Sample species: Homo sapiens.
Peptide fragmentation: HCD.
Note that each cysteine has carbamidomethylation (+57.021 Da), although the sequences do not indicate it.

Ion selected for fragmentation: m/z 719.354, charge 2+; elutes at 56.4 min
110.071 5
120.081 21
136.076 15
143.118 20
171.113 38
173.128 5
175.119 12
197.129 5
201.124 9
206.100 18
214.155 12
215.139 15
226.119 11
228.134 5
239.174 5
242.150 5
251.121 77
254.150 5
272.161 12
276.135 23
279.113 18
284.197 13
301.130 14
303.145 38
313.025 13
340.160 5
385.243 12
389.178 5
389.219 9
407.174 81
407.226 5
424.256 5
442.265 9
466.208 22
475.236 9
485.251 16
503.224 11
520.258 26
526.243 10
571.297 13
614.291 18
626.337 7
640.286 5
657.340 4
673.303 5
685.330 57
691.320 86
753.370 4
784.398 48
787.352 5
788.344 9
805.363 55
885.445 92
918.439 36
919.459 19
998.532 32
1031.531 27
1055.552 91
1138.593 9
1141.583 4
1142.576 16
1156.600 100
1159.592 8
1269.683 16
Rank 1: MFQLINPQYHF
P(correct): 99%
Mods: none | Explained intensity: 40% | Bond coverage: 7 of 10 | From protein: Glypican-6 (GPC6, Q9Y625) | Position in protein: 172-182
What each peak is: {"691.320": "y5", "407.174": "b3", "251.121": "a2", "805.363": "y6", "303.145": "y2", "918.439": "y7", "1031.531": "y8", "520.258": "b4", "466.208": "y3", "120.081": "Imm-F", "279.113": "b2", "136.076": "Imm-Y", "503.224": "int. NPQY", "526.243": "int. PQYH", "788.344": "y6-NH3", "389.219": "int. FQL", "1159.592": "y9", "110.071": "Imm-H", "340.160": "int. NPQ"}